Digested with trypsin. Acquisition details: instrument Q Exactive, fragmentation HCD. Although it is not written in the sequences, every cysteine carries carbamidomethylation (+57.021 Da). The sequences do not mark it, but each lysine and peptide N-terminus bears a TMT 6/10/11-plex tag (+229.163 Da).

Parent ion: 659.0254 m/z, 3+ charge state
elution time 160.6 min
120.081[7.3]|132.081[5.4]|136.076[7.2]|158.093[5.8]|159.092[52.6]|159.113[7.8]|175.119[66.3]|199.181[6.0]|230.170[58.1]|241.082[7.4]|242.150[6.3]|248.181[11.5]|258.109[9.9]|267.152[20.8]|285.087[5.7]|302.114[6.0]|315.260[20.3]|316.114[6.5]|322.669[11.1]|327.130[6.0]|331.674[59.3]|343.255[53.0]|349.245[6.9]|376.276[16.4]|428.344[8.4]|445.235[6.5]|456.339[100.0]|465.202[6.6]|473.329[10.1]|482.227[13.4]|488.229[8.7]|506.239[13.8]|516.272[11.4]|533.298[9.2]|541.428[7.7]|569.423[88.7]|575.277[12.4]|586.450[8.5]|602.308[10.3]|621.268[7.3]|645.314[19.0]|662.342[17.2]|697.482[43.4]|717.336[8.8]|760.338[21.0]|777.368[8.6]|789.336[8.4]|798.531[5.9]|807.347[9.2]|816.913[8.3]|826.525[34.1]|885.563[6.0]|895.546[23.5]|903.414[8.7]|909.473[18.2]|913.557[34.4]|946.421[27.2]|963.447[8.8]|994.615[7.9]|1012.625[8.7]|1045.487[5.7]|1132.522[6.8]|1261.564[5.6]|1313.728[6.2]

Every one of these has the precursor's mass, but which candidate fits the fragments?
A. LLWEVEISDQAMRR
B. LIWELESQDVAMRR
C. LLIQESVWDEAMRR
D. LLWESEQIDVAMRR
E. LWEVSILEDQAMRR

Pick C, LLIQESVWDEAMRR.

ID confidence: 0.99
Peak annotations:
ion	m/z
y1-NH3	158.093
Imm-W	159.092
y1	175.119
tag ion	230.170
internal IQ	242.150
internal QE	258.109
y4++	267.152
internal WD	302.114
a1	315.260
internal DEA	316.114
y5-H2O++	322.669
y5++	331.674
b1	343.255
a2	428.344
y3-NH3	445.235
b2	456.339
y7++	482.227
internal EAMR	488.229
y4-NH3	516.272
y4	533.298
a3	541.428
b3	569.423
y9++	575.277
y5-NH3	645.314
y5	662.342
b4	697.482
y6-NH3	760.338
y6	777.368
a5	798.531
y13++	816.913
b5	826.525
a6	885.563
b6-H2O	895.546
b6	913.557
y7-NH3	946.421
y7	963.447
b7-H2O	994.615
b7	1012.625
y8-NH3	1045.487
y9-NH3	1132.522
y10-NH3	1261.564
b9	1313.728